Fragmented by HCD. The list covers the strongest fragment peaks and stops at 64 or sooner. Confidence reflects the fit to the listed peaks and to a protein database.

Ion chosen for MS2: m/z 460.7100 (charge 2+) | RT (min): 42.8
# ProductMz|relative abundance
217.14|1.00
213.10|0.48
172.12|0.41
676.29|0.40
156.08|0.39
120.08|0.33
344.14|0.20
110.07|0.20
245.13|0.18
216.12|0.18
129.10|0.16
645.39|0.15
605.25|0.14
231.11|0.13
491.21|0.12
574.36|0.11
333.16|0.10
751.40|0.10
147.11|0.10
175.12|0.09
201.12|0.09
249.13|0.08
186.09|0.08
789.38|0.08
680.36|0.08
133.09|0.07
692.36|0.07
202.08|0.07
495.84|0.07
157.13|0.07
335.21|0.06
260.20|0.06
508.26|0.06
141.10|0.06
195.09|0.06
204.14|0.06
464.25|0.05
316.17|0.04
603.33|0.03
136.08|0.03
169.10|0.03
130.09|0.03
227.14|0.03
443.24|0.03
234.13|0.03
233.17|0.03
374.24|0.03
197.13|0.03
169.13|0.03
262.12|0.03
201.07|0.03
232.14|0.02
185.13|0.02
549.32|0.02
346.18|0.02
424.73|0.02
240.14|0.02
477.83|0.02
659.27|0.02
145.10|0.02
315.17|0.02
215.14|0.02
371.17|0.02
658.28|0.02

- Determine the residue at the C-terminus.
  Residue: histidine (H).

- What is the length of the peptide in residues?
  It has 8 residues.

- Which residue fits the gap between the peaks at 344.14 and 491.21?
  They sit 147.07 apart, and that matches phenylalanine (F) (residue mass 147.07).

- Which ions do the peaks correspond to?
  - 156.08: y1
- 213.10: y2
- 344.14: y3
- 491.21: y4
- 605.25: y5
- 676.29: y6
- 245.13: b2
- 316.17: b3
- 195.09: y2-18
- 659.27: y6-17
- 217.14: a2
- 157.13: internal LA-28
- 185.13: internal LA
- 186.09: internal AN
- 234.13: internal NF-28
- 262.12: internal NF
- 333.16: internal ANF
- 110.07: immonium H
- 120.08: immonium F

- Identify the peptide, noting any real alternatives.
  MLANFMGH (90%)

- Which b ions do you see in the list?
  b2 and b3.